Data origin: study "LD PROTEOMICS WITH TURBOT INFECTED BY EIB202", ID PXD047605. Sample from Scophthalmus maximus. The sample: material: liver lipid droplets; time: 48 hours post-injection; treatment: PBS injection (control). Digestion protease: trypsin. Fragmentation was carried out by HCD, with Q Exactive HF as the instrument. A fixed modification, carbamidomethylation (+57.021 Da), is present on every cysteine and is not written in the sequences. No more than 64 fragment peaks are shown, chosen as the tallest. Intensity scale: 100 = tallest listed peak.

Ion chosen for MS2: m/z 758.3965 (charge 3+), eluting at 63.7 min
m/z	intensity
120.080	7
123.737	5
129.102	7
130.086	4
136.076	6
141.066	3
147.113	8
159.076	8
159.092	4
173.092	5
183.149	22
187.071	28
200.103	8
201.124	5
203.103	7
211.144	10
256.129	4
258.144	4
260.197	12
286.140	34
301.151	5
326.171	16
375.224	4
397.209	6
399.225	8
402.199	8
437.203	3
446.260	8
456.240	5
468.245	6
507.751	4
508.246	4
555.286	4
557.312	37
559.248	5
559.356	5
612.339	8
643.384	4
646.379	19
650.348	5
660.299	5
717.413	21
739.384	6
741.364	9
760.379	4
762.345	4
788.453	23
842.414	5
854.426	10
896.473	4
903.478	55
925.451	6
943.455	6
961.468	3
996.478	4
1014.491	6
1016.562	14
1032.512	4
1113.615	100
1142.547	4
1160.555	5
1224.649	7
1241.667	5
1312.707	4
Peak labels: 147.11: y1 +K, 260.20: y2 +L, 375.22: y3 +D, 446.26: y4 +A, 646.38: y6 +SL, 717.41: y7 +A, 788.45: y8 +A, 903.48: y9 +D, 1016.56: y10 +L, 1113.62: y11 +P, 557.31: y11++, 1241.67: y12 +Q, 1312.71: y13 +A, 739.38: y21+++, 187.07: b2 +GE, 286.14: b3 +V, 399.23: b4 +L, 559.25: b5 +C, 660.30: b6 +T, 961.47: b9 +VTT, 1032.51: b10 +A, 1160.56: b11 +Q, 129.10: y1-H2O, 130.09: y1-NH3, 1224.65: y12-NH3, 612.34: y12-H2O++, 741.36: b7-H2O, 842.41: b8-H2O, 943.46: b9-H2O, 1014.49: b10-H2O, 1142.55: b11-H2O, 159.08: a2, 258.14: a3, 173.09: internal TA, 183.15: internal PL-CO, 200.10: internal AQ, 201.12: internal TV, 203.10: internal TT, 211.14: internal PL, 301.15: internal TAQ, 326.17: internal PLD, 397.21: internal PLDA, 402.20: internal TTAQ, 468.25: internal PLDAA
Peptide candidates: {"GEVLCTVTTAQPLDAASLADLK": "99%"}
Mods: only the fixed ones
Molecular formula: C97H165N25O35S
Mass error: +2.5 ppm
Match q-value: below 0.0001
Observed mass: 2272.168 Da